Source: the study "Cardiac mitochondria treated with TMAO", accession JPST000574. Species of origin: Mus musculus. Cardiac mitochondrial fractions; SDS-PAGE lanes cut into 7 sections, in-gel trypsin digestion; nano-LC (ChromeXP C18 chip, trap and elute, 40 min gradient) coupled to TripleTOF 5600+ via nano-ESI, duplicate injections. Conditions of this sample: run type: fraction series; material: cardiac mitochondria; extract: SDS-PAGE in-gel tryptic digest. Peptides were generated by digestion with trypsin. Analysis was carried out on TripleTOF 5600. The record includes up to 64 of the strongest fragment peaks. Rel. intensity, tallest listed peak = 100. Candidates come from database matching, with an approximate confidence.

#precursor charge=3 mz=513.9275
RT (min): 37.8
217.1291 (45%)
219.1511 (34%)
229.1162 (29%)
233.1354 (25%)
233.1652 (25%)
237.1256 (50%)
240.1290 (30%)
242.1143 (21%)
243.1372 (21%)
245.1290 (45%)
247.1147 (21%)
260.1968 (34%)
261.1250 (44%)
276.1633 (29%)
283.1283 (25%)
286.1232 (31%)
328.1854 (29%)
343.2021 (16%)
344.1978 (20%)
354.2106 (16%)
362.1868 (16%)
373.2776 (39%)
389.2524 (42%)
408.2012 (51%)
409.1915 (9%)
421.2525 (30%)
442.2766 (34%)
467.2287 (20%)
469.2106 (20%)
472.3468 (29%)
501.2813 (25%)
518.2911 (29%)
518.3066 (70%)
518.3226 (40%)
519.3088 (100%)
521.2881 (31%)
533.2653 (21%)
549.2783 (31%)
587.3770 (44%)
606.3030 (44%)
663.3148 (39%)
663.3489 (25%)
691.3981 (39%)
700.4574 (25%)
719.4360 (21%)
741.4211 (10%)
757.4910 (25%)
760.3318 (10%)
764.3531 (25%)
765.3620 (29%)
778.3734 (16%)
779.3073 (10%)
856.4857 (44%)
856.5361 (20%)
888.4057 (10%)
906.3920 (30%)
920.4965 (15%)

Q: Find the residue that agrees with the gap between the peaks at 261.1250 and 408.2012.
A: Spacing 147.0762 -> phenylalanine (F), residue mass 147.0684.

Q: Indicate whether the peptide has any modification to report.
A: Yes; oxidation on M1 and carbamidomethylation on C11.

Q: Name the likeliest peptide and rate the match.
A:
- M(ox)LFLLGADGGC(cam)ITR (0.99)

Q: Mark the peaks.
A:
276.16,y2
389.25,y3
549.28,y4
606.30,y5
663.31,y6
778.37,y7
906.39,y9
261.13,b2
408.20,b3
521.29,b4
691.40,b6
760.33,y7-H2O
888.41,y9-H2O
344.20,b3-CH4SO
233.14,a2

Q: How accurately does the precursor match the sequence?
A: That is an error of +1.4 ppm, since the calculated m/z is 513.9268.